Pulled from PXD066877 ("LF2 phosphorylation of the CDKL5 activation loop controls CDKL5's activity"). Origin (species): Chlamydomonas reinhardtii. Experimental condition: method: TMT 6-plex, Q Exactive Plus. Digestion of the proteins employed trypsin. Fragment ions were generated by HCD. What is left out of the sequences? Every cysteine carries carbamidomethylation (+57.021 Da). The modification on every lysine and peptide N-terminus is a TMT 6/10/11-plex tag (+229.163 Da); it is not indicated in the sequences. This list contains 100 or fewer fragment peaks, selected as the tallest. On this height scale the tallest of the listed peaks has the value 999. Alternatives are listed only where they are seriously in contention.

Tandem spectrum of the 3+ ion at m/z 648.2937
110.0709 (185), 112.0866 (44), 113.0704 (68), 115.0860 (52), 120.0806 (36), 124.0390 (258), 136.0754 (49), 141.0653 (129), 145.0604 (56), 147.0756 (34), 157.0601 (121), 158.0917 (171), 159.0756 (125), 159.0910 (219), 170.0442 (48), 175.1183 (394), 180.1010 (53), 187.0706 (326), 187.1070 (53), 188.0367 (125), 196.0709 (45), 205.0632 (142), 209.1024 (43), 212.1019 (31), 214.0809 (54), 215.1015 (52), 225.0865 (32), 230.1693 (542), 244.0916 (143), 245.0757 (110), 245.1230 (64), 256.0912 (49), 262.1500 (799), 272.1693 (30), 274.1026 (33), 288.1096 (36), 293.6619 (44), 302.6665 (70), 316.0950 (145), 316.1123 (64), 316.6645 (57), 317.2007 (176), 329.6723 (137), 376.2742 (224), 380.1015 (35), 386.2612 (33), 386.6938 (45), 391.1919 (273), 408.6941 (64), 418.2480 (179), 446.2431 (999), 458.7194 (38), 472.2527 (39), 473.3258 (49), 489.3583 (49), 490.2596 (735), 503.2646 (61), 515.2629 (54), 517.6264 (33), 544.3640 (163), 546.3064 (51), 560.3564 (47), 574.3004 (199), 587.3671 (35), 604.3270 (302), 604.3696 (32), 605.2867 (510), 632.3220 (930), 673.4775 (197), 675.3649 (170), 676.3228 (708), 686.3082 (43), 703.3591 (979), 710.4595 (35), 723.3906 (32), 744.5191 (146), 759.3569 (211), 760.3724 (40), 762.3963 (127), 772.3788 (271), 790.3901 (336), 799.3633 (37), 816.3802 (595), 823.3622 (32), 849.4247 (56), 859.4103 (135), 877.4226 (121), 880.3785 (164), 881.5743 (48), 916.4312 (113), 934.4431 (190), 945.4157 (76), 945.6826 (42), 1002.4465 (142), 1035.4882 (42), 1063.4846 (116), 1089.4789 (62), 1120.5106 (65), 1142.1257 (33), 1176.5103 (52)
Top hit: SEWASSGEGM[Oxidation]ADVESR
Posterior probability: 99%
Modified residues: oxidation on M10
Molecular formula: C76[13C]4H124N21[15N]O32S
Calculated monoisotopic mass: 1941.8577 Da
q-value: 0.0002
Protein match: Uncharacterized protein (CHLRE_07g325751v5, A0A2K3DJH0)
Neutral mass: 1941.859 Da
Explained peaks:
175.1183	y1
262.1500	y2
391.1919	y3
490.2596	y4
605.2867	y5
676.3228	y6
823.3622	y7
880.3785	y8
317.2007	b1
446.2431	b2
632.3220	b3
703.3591	b4
790.3901	b5
877.4226	b6
934.4431	b7
1063.4846	b8
1120.5106	b9
158.0917	y1-17
245.1230	y2-17
472.2527	y4-18
759.3569	y7-64
816.3802	y8-64
1002.4465	y10-64
1089.4789	y11-64
1176.5103	y12-64
772.3788	b5-18
859.4103	b6-18
916.4312	b7-18
418.2480	a2
604.3270	a3
675.3649	a4
762.3963	a5
849.4247	a6
1035.4882	a8
141.0653	int. AS-18
145.0604	int. SG
159.0756	int. AS
187.0706	int. GE
187.1070	int. DV-28
205.0632	int. GM[Oxidation]
215.1015	int. DV
244.0916	int. GEG
256.0912	int. SGE-18
274.1026	int. SGE
112.0866	Imm-R-17
159.0910	Imm-W
230.1693	whole tag